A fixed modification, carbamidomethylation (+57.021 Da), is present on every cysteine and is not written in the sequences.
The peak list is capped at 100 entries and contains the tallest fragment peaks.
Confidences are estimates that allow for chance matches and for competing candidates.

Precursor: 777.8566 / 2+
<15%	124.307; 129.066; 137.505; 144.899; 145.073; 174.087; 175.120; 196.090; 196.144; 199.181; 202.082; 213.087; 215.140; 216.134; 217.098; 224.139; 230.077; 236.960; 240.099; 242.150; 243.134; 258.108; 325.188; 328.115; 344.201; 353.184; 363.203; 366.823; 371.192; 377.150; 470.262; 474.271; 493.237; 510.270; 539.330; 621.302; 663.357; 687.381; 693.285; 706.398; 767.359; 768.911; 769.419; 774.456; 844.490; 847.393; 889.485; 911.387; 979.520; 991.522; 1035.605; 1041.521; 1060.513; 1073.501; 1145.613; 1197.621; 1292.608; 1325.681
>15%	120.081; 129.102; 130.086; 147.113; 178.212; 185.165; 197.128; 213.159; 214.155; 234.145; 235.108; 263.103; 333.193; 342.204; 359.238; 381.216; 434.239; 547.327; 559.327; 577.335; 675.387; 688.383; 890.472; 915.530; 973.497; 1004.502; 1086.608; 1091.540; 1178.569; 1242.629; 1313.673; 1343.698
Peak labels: 147.11 [y1], 333.19 [y2], 434.24 [y3], 547.33 [y4], 675.39 [y5], 774.46 [y6], 889.49 [y7], 1004.50 [y8], 1091.54 [y9], 1178.57 [y10], 1292.61 [y11], 263.10 [b2], 377.15 [b3], 129.10 [y1-18], 130.09 [y1-17], 235.11 [a2], 120.08 [F immonium]
Matches:
1) FDNSSDDVQLTWK (secure)
Cleavages seen: 11 of 12 | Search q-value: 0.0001 | Species: Trichoplusia ni | Residues the ladder does not order: F1-D2

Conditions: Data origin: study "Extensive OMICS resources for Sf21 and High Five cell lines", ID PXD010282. Species in the dataset: Spodoptera frugiperda and Trichoplusia ni. Sample details: strain: High Five; material: cells; extract: tryptic peptides, high pH reversed-phase prefractionated; method: MaxQuant Andromeda peak list, HCD FTMS. The digest was prepared with trypsin. Fragments with a clear isotope pattern were recalculated as singly charged ions.